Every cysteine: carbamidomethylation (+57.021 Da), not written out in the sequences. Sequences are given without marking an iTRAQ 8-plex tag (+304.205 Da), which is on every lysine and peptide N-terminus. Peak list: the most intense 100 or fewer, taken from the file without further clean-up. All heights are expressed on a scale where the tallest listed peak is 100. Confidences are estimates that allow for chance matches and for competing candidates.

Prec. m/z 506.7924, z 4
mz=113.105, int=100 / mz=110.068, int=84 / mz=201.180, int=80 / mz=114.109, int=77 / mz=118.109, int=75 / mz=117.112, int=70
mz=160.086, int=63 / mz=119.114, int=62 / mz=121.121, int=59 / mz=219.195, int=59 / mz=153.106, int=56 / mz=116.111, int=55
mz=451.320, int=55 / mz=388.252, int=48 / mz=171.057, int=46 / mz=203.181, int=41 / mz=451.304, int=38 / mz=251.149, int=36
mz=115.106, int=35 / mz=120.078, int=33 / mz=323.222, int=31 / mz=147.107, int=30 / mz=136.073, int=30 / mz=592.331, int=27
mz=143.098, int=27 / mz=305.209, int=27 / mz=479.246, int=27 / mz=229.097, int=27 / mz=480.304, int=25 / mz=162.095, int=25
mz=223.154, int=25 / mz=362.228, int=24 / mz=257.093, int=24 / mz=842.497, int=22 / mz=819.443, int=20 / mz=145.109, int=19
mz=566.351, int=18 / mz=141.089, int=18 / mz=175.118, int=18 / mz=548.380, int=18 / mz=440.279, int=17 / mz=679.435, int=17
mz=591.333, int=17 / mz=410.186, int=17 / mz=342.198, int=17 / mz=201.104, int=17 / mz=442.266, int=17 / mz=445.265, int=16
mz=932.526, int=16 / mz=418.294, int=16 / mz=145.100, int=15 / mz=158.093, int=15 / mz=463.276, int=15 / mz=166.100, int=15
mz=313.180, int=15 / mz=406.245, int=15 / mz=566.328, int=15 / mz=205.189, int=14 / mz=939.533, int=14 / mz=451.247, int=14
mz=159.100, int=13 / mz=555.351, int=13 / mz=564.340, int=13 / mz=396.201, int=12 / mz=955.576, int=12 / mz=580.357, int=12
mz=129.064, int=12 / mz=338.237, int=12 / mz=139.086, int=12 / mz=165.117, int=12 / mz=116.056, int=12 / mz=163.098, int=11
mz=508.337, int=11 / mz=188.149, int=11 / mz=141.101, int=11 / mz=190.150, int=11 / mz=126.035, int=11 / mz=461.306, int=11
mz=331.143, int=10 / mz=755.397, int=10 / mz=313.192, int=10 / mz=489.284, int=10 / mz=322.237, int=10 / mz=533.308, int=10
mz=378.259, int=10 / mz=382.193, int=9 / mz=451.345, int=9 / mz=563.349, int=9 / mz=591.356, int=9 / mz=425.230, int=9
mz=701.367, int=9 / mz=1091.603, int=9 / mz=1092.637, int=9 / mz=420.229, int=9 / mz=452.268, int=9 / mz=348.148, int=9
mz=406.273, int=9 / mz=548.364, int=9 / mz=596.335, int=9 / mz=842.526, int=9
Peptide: TGQPMIHIYLDK
How sure: 0.99
Also possible: none
Chemical formula: C78[13C]14H150N22[15N]2O24S; Precursor mass error: +0.9 ppm; Matched intensity: 37%; Backbone bonds with an ion: 9 of 11; Source protein: RNA-binding protein EWS (Ewsr1, Q61545); Order not fixed by the main ion series: T1-G2, P4-M5
Fragment ions:
mz,ion
110.068,H immonium
113.105,reporter ion
114.109,reporter ion
115.106,reporter ion
116.111,reporter ion
117.112,reporter ion
118.109,reporter ion
119.114,reporter ion
121.121,reporter ion
136.073,Y immonium
378.259,a1
445.265,b2-18
451.320,y1
463.276,b2
563.349,a3
566.351,y2
591.333,b3
679.435,y3
819.443,b5
842.497,y4
932.526,b6
955.576,y5
1092.637,y6

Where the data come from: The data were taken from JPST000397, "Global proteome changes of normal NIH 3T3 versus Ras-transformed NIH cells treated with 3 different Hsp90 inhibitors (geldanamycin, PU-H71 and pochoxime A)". The sample under study is from Mus musculus. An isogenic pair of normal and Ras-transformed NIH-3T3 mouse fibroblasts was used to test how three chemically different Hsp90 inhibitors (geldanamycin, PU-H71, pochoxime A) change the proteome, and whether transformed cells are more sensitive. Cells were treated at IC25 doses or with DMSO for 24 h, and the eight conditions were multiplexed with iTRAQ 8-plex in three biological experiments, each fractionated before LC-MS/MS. Sample conditions: material: cultured fibroblast cells; time: 24 h treatment; medium: DMEM with 10% fetal bovine serum; mixed in run: normal NIH-3T3 and Ras-transformed NIH-3T3 cells treated with vehicle (DMSO), geldanamycin, PU-H71 or pochoxime A. Enzymatic digestion was performed using trypsin. For these measurements the instrument was TripleTOF 5600.